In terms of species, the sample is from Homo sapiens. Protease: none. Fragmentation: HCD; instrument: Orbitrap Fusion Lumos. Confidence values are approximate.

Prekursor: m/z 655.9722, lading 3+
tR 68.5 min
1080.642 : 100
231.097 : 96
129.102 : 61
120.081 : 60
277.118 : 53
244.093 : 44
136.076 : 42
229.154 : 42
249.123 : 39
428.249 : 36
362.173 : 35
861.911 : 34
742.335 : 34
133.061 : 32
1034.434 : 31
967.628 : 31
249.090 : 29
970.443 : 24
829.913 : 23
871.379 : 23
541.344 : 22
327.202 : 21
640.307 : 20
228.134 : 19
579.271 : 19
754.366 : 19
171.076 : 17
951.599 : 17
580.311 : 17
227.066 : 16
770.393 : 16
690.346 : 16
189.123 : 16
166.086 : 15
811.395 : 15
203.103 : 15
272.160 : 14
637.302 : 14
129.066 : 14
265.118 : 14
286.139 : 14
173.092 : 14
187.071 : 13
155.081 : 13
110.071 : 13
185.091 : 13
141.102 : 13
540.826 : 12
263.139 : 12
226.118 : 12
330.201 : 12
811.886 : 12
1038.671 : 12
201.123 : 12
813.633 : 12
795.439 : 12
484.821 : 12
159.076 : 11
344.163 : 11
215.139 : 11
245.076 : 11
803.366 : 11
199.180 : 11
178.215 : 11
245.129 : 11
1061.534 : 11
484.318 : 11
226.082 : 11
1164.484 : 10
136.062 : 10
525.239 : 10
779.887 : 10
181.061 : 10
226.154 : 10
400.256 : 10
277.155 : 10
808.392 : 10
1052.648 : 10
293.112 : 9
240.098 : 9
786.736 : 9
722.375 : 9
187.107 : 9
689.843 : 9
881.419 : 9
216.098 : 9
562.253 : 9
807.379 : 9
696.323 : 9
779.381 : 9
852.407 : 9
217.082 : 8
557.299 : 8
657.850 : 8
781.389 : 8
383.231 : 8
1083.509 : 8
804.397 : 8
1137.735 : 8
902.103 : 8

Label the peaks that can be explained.
110.071 [imm H], 120.081 [imm F], 189.123 [y2], 216.098 [a2], 226.082 [b2-H2O], 227.066 [b2-NH3], 244.093 [b2], 580.311 [y5], 657.850 [y12-CH4SO^2], 689.843 [y12^2], 754.366 [y13^2], 795.439 [y7], 811.395 [y14^2], 829.913 [y15-CH4SO^2], 861.911 [y15^2], 1061.534 [y9]

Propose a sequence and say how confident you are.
{"DQTNEGIM[+15.9949]HESKPFFAV": "99%"}

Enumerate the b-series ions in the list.
b2.

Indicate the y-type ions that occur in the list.
y2, y5, y7, y9, y12, y13, y14 and y15.